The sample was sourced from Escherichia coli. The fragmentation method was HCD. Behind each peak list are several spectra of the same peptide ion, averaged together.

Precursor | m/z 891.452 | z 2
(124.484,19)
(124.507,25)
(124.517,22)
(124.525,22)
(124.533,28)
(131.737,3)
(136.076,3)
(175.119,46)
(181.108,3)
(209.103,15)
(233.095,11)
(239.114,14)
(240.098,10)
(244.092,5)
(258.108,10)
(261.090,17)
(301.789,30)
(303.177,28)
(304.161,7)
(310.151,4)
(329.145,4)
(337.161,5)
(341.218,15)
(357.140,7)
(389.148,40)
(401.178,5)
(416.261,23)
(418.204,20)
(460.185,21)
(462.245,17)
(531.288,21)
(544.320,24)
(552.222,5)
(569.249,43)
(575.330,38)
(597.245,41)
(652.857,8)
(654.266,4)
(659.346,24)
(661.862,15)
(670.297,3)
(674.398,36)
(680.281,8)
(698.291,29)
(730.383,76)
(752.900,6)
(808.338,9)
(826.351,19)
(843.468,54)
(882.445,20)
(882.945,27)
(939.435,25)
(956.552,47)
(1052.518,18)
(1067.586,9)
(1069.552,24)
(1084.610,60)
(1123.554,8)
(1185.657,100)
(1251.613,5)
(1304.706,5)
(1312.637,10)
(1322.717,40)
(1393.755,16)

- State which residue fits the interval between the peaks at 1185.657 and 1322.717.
  The difference is 137.060, which corresponds to histidine (H), residue mass 137.059.

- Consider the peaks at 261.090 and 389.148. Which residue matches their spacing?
  Here the gap is 128.058, a match for glutamine (Q) with its residue mass of 128.059.

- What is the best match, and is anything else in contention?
  MEQAHTQLIAQLNER, 0.99

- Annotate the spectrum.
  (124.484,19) [none]
(124.507,25) [none]
(124.517,22) [none]
(124.525,22) [none]
(124.533,28) [none]
(131.737,3) [none]
(136.076,3) [none]
(175.119,46) [y1]
(181.108,3) [int AH-CO]
(209.103,15) [int AH]
(233.095,11) [a2]
(239.114,14) [int HT]
(240.098,10) [int EQ-H2O]
(244.092,5) [int NE]
(258.108,10) [int EQ]
(261.090,17) [b2]
(301.789,30) [none]
(303.177,28) [none]
(304.161,7) [y2]
(310.151,4) [int AHT]
(329.145,4) [int EQA]
(337.161,5) [int QAH]
(341.218,15) [none]
(357.140,7) [none]
(389.148,40) [b3]
(401.178,5) [y3-NH3]
(416.261,23) [none]
(418.204,20) [y3]
(460.185,21) [b4]
(462.245,17) [none]
(531.288,21) [y4]
(544.320,24) [none]
(552.222,5) [none]
(569.249,43) [a5]
(575.330,38) [none]
(597.245,41) [b5]
(652.857,8) [y11-H2O(2+)]
(654.266,4) [none]
(659.346,24) [y5]
(661.862,15) [y11(2+)]
(670.297,3) [a6]
(674.398,36) [none]
(680.281,8) [b6-H2O]
(698.291,29) [b6]
(730.383,76) [y6]
(752.900,6) [y13-NH3(2+)]
(808.338,9) [b7-H2O]
(826.351,19) [b7]
(843.468,54) [y7]
(882.445,20) [p-H2O(2+)]
(882.945,27) [p-NH3(2+)]
(939.435,25) [b8]
(956.552,47) [y8]
(1052.518,18) [b9]
(1067.586,9) [y9-NH3]
(1069.552,24) [none]
(1084.610,60) [y9]
(1123.554,8) [b10]
(1185.657,100) [y10]
(1251.613,5) [b11]
(1304.706,5) [y11-H2O]
(1312.637,10) [none]
(1322.717,40) [y11]
(1393.755,16) [y12]